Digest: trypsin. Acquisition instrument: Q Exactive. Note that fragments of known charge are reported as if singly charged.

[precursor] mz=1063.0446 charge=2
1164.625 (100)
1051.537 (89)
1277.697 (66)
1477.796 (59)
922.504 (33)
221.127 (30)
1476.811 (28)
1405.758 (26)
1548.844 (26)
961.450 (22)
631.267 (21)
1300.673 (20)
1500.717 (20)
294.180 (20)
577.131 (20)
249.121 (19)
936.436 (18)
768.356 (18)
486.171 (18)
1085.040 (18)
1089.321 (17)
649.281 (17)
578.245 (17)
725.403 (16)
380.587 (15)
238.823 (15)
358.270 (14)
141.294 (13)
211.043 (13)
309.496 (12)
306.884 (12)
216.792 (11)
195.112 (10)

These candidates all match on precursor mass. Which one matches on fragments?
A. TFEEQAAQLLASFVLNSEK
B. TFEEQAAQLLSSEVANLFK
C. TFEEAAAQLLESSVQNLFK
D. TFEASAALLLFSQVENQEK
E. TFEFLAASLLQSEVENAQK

Answer: C, TFEEAAAQLLESSVQNLFK.

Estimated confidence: 99%
Peak assignments: 221.127 = a2; 249.121 = b2; 294.180 = y2; 578.245 = b5; 631.267 = b6-H2O; 649.281 = b6; 922.504 = y8; 961.450 = b9; 1051.537 = y9; 1164.625 = y10; 1277.697 = y11; 1405.758 = y12; 1476.811 = y13